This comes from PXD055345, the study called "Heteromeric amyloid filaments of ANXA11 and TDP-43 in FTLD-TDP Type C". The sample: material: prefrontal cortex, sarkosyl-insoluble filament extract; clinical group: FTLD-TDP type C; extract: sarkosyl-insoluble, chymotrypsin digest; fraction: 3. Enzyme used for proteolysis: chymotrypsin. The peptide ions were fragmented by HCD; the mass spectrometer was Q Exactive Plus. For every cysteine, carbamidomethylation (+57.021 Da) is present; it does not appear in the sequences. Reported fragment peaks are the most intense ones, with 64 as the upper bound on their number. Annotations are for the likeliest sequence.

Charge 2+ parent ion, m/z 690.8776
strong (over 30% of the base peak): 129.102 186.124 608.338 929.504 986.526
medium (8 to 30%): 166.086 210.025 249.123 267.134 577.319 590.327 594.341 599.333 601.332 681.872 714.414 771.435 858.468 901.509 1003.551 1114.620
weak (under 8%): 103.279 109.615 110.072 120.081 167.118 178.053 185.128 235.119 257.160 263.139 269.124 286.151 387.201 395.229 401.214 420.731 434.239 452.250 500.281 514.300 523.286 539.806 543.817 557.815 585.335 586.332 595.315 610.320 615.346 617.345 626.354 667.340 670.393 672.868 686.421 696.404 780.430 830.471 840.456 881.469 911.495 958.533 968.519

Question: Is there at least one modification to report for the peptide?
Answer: No, nothing to report.

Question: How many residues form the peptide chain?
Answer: Length: 13 residues.

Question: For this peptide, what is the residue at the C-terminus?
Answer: F (phenylalanine).

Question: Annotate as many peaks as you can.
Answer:
| m/z | ion |
|---|---|
| 166.086 | y1 |
| 267.134 | y2 |
| 395.229 | y3 |
| 452.250 | y4 |
| 523.286 | y5 |
| 610.320 | y6 |
| 667.340 | y7 |
| 780.430 | y8 |
| 881.469 | y9 |
| 626.354 | y12²⁺ |
| 286.151 | b2 |
| 387.201 | b3 |
| 500.281 | b4 |
| 601.332 | b5 |
| 714.414 | b6 |
| 771.435 | b7 |
| 858.468 | b8 |
| 929.504 | b9 |
| 986.526 | b10 |
| 1114.620 | b11 |
| 557.815 | b11²⁺ |
| 608.338 | b12²⁺ |
| 249.123 | y2-H2O |
| 434.239 | y4-H2O |
| 617.345 | y12-H2O²⁺ |
| 269.124 | b2-NH3 |
| 696.404 | b6-H2O |
| 840.456 | b8-H2O |
| 420.731 | b8-H2O²⁺ |
| 911.495 | b9-H2O |
| 968.519 | b10-H2O |
| 599.333 | b12-H2O²⁺ |
| 686.421 | a6 |
| 830.471 | a8 |
| 901.509 | a9 |
| 958.533 | a10 |
| 681.872 | precursor-H2O²⁺ |
| 186.124 | internal-GK |
| 257.160 | internal-AGK |
| 120.081 | imm F |

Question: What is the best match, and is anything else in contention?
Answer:
1. ERTITIGSAGKTF | strong
2. ERTLTIGSAGKTF | very weak
These differ only by I and L, which have the same mass.